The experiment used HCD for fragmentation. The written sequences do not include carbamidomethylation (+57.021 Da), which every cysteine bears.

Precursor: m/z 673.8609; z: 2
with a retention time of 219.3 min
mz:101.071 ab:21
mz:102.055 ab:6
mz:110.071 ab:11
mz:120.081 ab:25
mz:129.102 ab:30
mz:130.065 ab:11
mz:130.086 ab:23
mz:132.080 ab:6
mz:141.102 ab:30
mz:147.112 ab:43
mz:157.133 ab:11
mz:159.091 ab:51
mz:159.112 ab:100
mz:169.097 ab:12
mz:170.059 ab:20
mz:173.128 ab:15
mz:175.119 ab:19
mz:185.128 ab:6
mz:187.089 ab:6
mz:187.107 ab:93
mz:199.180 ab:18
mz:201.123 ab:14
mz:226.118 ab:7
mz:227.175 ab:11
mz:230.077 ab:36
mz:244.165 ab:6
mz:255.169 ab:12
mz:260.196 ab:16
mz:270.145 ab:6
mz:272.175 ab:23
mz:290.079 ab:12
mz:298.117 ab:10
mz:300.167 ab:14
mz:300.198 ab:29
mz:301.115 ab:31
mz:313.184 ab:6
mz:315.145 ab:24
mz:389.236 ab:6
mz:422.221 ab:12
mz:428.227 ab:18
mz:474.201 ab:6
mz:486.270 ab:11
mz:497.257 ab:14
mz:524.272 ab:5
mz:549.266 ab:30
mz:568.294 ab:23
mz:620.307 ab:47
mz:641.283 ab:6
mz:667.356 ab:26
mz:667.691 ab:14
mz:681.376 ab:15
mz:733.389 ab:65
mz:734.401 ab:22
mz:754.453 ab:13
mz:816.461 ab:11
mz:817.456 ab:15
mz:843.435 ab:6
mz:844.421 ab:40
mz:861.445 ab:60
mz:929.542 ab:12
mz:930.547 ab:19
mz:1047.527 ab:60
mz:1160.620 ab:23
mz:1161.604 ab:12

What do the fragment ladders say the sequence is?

Precursor neutral mass is 1345.707 Da (m/z 673.8609, charge state 2+).

y-ion ladder, read starting at the C-terminus, from H2O plus a proton (19.018):
y1 147.112: +128.094 = K
y2 260.196: +113.084 = L/I
y3 389.236: +129.040 = E
y4 549.266: +160.030 = C(+57.02)
y5 620.307: +71.041 = A
y6 733.389: +113.082 = L/I
y7 861.445: +128.056 = Q
y8 1047.527: +186.082 = W
y9 1160.620: +113.093 = L/I
MH+ minus the last y ion: 186.09 = a gap, perhaps W, or S + V

b series, N-terminal residue first, counted from a proton (1.007):
b2 187.107: +186.100 = a gap, perhaps S + V
b4 486.270: +299.163 = a gap, perhaps L/I + W

From these steps alone: {186.100}LWQLACELK. Leu and Ile weigh the same, so both are written L.

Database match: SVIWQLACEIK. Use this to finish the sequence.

Gap 186.100 -> SV (186.100)
Its calculated mass is 1345.706 Da, and the precursor gives 1345.707.

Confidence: 99%
Ion assignments: {"imm Q": 101.07, "imm E": 102.06, "y1-H2O+": 129.10, "y1-NH3+": 130.09, "y1+": 147.11, "internal-LA-CO": 157.13, "imm W": 159.09, "a2+": 159.11, "b2-H2O+": 169.10, "internal-LA": 185.13, "b2+": 187.11, "y2+": 260.20, "internal-IW-CO": 272.18, "internal-CE": 290.08, "internal-IW": 300.17, "internal-QLA": 313.18, "internal-WQ": 315.15, "y3+": 389.24, "y7-H2O++": 422.22, "internal-IWQ": 428.23, "internal-LACE": 474.20, "b4+": 486.27, "y8++": 524.27, "y4+": 549.27, "y5+": 620.31, "y6+": 733.39, "y7-H2O+": 843.44, "y7-NH3+": 844.42, "y7+": 861.45, "y8+": 1047.53, "y9+": 1160.62}